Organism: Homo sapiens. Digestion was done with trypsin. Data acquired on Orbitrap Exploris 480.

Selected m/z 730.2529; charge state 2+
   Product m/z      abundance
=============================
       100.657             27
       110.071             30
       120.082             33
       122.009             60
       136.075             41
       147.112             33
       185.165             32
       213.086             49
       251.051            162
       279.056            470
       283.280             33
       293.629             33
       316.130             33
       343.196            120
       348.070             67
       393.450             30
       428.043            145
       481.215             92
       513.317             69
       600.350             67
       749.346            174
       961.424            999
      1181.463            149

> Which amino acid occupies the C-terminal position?
Arginine [R].

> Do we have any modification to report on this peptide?
Yes, modified as follows: methylthio (MMTS) blocking on C1, methylthio (MMTS) blocking on C3 and methylthio (MMTS) blocking on C7.

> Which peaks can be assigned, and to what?
y(5) (513.317), y(6) +S (600.350), y(7) +C[Methylthio] (749.346), y(9) +PD (961.424), y(9)(2+) (481.215), y(11) +C[Methylthio]A (1181.463), b(3) +C[Methylthio]EC[Methylthio] (428.043), a(1) (122.009), a(2) (251.051), PD internal (213.086)

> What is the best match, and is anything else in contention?
C[Methylthio]EC[Methylthio]APDC[Methylthio]SGLPAR (prob. 0.99)

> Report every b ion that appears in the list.
b3.

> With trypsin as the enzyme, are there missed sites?
Missed cleavages: none.

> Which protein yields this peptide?
Follistatin-related protein 3 (FSTL3, O95633), residues 119 to 131.